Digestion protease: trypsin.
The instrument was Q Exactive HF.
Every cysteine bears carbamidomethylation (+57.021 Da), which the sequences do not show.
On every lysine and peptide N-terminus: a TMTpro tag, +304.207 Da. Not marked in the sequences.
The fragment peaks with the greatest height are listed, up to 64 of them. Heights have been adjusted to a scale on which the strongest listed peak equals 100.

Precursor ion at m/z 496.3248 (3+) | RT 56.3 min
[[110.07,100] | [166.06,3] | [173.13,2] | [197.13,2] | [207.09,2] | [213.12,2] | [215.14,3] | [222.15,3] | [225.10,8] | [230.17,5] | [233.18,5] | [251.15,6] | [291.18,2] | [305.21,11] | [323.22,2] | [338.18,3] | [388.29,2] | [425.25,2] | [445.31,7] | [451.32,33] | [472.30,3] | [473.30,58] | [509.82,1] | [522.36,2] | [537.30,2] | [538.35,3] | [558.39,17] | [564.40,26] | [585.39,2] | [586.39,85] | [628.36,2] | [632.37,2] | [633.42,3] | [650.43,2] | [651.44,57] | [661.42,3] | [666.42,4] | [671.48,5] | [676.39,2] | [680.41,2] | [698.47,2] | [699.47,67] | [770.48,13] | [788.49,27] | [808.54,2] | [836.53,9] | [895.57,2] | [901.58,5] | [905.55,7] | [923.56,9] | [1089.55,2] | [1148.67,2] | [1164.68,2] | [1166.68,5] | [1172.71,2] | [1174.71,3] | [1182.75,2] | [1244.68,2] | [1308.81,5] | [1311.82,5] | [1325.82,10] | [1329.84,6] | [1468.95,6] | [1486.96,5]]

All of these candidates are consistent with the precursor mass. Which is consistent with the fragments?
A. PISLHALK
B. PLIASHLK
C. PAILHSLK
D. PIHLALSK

C, peptide PAILHSLK.

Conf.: very strong
Assigned peaks:
- immonium H, 110.07
- b3, 586.39
- b4, 699.47
- b2, 473.30
- y3, 651.44
- y1, 451.32
- y4, 788.49
- y2, 564.40
- a3, 558.39
- y4-H2O, 770.48
- cleaved tag, 305.21
- b5, 836.53
- b6, 923.56
- internal HS, 225.10
- a2, 445.31
- b6-H2O, 905.55
- internal LH, 251.15
- a4, 671.48
- prec, 1486.96
- y5, 901.58
- y3-H2O, 633.42
- internal LHS, 338.18
- a6, 895.57
- a5, 808.54
- internal HS-H2O, 207.09
- b7-H2O++, 509.82